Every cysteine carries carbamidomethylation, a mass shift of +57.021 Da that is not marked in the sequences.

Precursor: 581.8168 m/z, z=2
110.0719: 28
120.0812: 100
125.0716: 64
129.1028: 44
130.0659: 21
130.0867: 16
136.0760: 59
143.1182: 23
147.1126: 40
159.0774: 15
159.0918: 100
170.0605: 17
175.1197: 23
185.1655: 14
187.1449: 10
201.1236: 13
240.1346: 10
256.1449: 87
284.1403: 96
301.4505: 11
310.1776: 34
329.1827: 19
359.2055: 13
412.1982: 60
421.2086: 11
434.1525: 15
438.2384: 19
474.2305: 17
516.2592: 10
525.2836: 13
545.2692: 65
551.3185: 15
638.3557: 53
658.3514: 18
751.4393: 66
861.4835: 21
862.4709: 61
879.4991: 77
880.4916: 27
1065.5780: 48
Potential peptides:
  PWQISLQYK (prob. 99%)
Molecular formula: C56H83N13O14; Mass error: +0.7 ppm; Explained intensity: 65%; Bond coverage: 8 of 8; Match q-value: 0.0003; Specificity: one end was not made by the enzyme; Stretches of unproven order: none
Fragment assignments:
imm(W) 159.0918
b2 284.1403
a2 256.1449
y7 879.4991
y6 751.4393
y7-NH3 862.4709
b3 412.1982
imm(Y) 136.0760
y5 638.3557
y8 1065.5780
y1-H2O 129.1028
y1 147.1126
y2 310.1776
y7-H2O 861.4835
y3 438.2384
int(QIS) 329.1827
y1-NH3 130.0867
y4 551.3185
b4 525.2836
int(IS) 201.1236
y3-NH3 421.2086

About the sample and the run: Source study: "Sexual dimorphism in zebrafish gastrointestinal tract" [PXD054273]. Sample: Danio rerio. Sample details: material: gastrointestinal tract. Protease: trypsin. Instrument: Q Exactive HF; fragmentation: HCD.